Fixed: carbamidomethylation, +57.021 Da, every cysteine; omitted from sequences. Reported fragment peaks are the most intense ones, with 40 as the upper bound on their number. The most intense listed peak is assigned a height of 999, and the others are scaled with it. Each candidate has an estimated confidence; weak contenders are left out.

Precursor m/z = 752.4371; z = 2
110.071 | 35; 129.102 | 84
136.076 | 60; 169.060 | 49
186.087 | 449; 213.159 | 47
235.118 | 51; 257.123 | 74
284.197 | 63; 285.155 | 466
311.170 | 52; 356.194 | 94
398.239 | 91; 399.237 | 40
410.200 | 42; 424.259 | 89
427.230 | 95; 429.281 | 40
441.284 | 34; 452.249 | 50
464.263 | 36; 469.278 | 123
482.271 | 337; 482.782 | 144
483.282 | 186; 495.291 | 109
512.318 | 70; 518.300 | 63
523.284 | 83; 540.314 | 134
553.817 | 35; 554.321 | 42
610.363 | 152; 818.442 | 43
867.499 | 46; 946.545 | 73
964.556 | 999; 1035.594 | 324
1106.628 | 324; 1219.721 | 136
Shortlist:
1) GQVLAAPGSIKPHTK (confident, 99%)
Theoretical neutral mass: 1502.8569 Da | Error: +1.8 ppm | Bonds covered: 8 of 14 | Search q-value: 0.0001 | Observed mass: 1502.860 Da | Residues whose order the peaks leave open: G1-Q2, G8-I10, P12-K15
Annotation: 482.271: y4+, 610.363: y5+, 867.499: y8+, 964.556: y9+, 482.782: y9++, 1035.594: y10+, 518.300: y10++, 1106.628: y11+, 553.817: y11++, 1219.721: y12+, 186.087: b2+, 285.155: b3+, 398.239: b4+, 469.278: b5+, 540.314: b6+, 129.102: y1-H2O+, 464.263: y4-H2O+, 946.545: y9-H2O+, 169.060: b2-NH3+, 452.249: b5-NH3+, 523.284: b6-NH3+, 441.284: a5+, 512.318: a6+, 213.159: int(VL), 235.118: int(PH), 284.197: int(VLA), 110.071: imm(H), 554.321: y11++ iso1

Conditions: The proteins had been digested by trypsin.